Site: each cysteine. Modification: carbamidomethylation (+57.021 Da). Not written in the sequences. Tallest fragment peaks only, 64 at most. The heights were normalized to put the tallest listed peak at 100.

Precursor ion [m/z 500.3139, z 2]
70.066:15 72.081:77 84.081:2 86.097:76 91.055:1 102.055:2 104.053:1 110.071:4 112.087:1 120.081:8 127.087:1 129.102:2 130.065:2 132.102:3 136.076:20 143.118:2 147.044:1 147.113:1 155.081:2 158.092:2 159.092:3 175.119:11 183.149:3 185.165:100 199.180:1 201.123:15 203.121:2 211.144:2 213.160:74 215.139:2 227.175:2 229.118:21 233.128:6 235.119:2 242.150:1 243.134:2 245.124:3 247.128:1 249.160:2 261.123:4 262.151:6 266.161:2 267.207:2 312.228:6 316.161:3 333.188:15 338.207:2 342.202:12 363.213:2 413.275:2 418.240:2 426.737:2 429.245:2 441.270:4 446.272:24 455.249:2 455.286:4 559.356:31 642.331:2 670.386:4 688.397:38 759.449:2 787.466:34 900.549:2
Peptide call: VLVEILASR
Confidence: 99%
Theoretical neutral mass: 998.6124 Da
Bond coverage: 8 of 8
Protein's organism: Dicentrarchus labrax
Observed mass: 998.613 Da
Residues whose order the peaks leave open: none
What each peak is:
| m/z | ion |
|---|---|
| 72.081 | imm V |
| 86.097 | imm L/I |
| 102.055 | imm E |
| 112.087 | imm R-NH3 |
| 158.092 | y1-NH3 |
| 175.119 | y1 |
| 185.165 | a2 |
| 199.180 | internal IL-CO |
| 201.123 | internal VE-CO |
| 213.160 | b2 |
| 215.139 | internal EI-CO |
| 227.175 | internal IL |
| 229.118 | internal VE |
| 243.134 | internal EI |
| 245.124 | y2-NH3 |
| 262.151 | y2 |
| 312.228 | b3 |
| 316.161 | y3-NH3 |
| 333.188 | y3 |
| 342.202 | internal LVE |
| 413.275 | a4 |
| 429.245 | y4-NH3 |
| 441.270 | b4 |
| 446.272 | y4 |
| 455.286 | internal LVEI |
| 559.356 | y5 |
| 670.386 | y6-H2O |
| 688.397 | y6 |
| 787.466 | y7 |
| 900.549 | y8 |

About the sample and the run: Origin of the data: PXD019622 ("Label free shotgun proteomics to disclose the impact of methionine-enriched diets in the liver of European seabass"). organism=Dicentrarchus labrax. Peptides were produced with trypsin as the protease. The mass spectrometer used for acquisition was Q Exactive.